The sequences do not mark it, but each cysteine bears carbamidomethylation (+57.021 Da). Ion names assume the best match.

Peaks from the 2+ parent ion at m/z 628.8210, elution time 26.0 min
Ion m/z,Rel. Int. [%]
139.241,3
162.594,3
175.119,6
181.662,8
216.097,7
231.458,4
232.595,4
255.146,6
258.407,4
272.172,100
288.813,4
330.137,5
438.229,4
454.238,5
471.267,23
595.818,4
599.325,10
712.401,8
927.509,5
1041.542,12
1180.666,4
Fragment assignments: 175.119 -> y1 +R, 471.267 -> y4 +PQA, 599.325 -> y5 +Q, 1041.542 -> y9, 216.097 -> b2 +SQ, 330.137 -> b3 +N, 454.238 -> y4-NH3
Ranked matches:
1) SQNSQIQPQAR (0.99)
Modifications: none
Error: +0.4 ppm
Bonds covered: 5 of 10
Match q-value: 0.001
Source protein: ATP-dependent Clp protease proteolytic subunit 2 (clpP2, P9WPC3)
Position in protein: 3-13
Taxon: Mycobacterium tuberculosis
Precursor neutral mass: 1255.627 Da
Specificity: one end was not made by the enzyme

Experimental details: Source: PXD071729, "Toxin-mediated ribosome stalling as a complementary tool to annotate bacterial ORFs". Species sampled: Mycobacterium tuberculosis H37Rv. Digested with trypsin. The experiment used Orbitrap Eclipse as its mass spectrometer.